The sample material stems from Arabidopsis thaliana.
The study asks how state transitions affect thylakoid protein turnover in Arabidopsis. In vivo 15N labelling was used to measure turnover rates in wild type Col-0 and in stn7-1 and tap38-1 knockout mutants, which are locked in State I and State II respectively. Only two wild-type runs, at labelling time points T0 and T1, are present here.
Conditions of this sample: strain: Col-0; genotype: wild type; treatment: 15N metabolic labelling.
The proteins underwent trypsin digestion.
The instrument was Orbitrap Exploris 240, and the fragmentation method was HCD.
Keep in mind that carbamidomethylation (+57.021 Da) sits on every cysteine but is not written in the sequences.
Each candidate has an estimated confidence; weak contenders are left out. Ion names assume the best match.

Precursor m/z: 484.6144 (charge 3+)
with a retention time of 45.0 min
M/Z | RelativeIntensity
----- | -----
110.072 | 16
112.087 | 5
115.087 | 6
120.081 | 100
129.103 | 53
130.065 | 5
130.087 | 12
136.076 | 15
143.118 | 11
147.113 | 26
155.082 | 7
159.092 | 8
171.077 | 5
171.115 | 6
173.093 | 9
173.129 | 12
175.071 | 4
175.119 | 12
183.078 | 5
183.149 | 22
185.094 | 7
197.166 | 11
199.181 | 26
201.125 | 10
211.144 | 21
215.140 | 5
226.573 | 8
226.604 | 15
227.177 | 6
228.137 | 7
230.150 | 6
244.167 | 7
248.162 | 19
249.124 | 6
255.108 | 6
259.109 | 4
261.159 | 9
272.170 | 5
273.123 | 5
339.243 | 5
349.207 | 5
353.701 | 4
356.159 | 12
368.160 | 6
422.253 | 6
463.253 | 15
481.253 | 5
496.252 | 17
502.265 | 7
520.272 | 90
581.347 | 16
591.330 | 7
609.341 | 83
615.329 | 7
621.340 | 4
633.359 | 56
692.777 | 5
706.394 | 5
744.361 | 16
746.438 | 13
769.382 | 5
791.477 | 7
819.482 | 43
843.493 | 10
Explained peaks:
147.113	y1 +K
248.162	y2 +T
349.207	y3 +T
463.253	y5 +GG
520.272	y6 +G
633.359	y7 +I
746.438	y8 +L
843.493	y9 +P
422.253	y9++
496.252	b4
609.341	b5 +L
706.394	b6 +P
353.701	b6++
819.482	b7 +L
129.103	y1-H2O
130.087	y1-NH3
230.150	y2-H2O
502.265	y6-H2O
591.330	b5-H2O
581.347	a5
143.118	IG-CO internal
171.115	IG internal
183.149	LP-CO internal
199.181	LI-CO internal
211.144	LP internal
227.177	LI internal
228.137	IGG internal
261.159	FL internal
368.160	YGF internal
120.081	F immonium
136.076	Y immonium
Putative peptide: KYGFLPLIGGGTTK [0.99]
Modifications: none | Chemical formula: C69H110N16O18 | Mass error: +2.0 ppm | From protein: NADH dehydrogenase [ubiquinone] 1 alpha subcomplex subunit 9, mitochondrial (At2g20360, Q9SK66) | Location: 239-252 | Organism: Arabidopsis thaliana | Precursor neutral mass: 1450.821 Da | Residues the ladder does not order: K1-F4